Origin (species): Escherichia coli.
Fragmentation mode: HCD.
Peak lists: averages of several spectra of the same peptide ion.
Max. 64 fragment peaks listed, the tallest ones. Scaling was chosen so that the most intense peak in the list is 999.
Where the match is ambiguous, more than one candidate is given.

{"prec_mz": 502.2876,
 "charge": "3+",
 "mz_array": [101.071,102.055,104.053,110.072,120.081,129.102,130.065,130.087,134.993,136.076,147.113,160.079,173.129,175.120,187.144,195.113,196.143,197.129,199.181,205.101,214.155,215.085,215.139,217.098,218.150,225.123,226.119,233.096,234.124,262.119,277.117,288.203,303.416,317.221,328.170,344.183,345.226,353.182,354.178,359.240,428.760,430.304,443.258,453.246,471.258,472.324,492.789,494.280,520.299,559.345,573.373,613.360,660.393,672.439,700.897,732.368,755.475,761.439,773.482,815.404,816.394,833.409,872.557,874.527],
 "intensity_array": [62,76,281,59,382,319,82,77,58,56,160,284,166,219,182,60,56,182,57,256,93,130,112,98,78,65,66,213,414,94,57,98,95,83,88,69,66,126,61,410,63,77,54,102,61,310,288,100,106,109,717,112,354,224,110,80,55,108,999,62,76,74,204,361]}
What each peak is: y1 +R = 175.120; y2 +L = 288.203; y3 +A = 359.240; y4 +L = 472.324; y5 +T = 573.373; y6 +V = 672.439; y7 +T = 773.482; y8 +V = 872.557; b2 +NF = 262.119; b6 = 732.368; b7 +T = 833.409; y7-18 = 755.475; y11-18^2+ = 613.360; b7-18 = 815.404; b7-17 = 816.394; a2 = 234.124; internal TL-28 = 187.144; internal TL-18 = 197.129; internal TL = 215.139; internal FE = 277.117; internal NKVT = 443.258; internal ENKV = 471.258; E immonium = 102.055; F immonium = 120.081
Sequence: NFENKVTVTLALR [confident]
Modifications: none; Calculated mass: 1503.8409 Da; Matched intensity: 51%; Backbone bonds with an ion: 9 of 12; Order not fixed by the main ion series: N1-F2, E3-K5